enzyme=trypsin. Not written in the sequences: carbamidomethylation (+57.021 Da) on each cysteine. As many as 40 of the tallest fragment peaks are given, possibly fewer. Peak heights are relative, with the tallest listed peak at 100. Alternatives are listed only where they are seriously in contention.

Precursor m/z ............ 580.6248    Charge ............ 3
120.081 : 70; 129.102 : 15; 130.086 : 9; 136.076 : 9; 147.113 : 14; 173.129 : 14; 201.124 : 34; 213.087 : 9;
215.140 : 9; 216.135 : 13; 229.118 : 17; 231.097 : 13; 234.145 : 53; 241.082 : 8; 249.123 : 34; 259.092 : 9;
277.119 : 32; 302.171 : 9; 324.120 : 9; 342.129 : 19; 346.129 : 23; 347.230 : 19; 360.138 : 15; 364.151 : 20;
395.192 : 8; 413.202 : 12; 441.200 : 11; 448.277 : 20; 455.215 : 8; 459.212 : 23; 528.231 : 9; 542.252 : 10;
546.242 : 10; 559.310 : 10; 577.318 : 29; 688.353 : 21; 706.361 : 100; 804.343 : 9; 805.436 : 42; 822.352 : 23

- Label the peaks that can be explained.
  {"120.081": "imm F", "129.102": "y1-H2O+", "130.086": "y1-NH3+", "147.113": "y1+", "173.129": "int. SL-CO", "201.124": "int. SL", "213.087": "int. TE-H2O", "215.140": "int. LT", "216.135": "y2-H2O+", "229.118": "int. DL", "231.097": "int. TE", "234.145": "y2+", "241.082": "int. EE-H2O", "249.123": "a2+", "259.092": "int. EE", "277.119": "b2+", "302.171": "int. SLT", "342.129": "int. EET-H2O", "346.129": "int. TED", "347.230": "y3+", "360.138": "int. EET", "364.151": "b3+", "448.277": "y4+", "459.212": "int. LTED", "559.310": "y5-H2O+", "577.318": "y5+", "688.353": "y6-H2O+", "706.361": "y6+", "804.343": "b7-H2O+", "805.436": "y7+", "822.352": "b7+"}

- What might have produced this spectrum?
  FESLTEDLVEETISK, confident

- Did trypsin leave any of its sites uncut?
  Count: 0.

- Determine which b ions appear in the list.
  b2, b3 and b7.

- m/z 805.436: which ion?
  The peak at m/z 805.436 is y7+: the last 7 residues (VEETISK), charge 1+.

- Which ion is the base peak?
  m/z 706.361: y6+, the last 6 residues (EETISK), charge 1+.